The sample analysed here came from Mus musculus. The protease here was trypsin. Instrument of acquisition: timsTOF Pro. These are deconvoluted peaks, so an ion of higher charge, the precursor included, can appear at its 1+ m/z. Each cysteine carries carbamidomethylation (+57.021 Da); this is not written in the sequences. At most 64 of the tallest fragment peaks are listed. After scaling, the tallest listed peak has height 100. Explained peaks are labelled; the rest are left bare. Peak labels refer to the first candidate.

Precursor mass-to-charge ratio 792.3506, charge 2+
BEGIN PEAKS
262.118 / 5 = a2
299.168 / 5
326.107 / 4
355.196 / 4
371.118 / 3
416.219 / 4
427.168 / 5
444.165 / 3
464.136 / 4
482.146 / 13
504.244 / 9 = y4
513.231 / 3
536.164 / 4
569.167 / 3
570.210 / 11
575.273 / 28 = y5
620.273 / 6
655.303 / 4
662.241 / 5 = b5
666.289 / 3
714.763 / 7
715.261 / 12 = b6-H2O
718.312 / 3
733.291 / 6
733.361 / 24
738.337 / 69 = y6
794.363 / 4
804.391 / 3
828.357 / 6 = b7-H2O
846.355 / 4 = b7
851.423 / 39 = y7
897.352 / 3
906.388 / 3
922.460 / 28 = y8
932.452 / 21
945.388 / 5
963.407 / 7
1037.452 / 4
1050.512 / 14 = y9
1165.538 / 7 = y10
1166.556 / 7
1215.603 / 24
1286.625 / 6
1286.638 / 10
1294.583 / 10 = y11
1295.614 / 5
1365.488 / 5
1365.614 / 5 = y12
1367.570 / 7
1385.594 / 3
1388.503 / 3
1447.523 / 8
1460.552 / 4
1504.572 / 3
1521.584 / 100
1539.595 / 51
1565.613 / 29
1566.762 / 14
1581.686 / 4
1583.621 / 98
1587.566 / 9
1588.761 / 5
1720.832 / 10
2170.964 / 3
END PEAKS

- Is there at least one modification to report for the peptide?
  Yes, the peptide is modified: dioxidation on W1.

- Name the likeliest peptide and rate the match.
  W(+31.99)AEDQALYAEEAR [0.90]

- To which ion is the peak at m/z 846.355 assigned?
  m/z 846.355: b7, the first 7 residues (WAEDQAL), charge 1+.

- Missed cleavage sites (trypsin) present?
  No, none.

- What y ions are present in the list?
  y4, y5, y6, y7, y8, y9, y10, y11 and y12.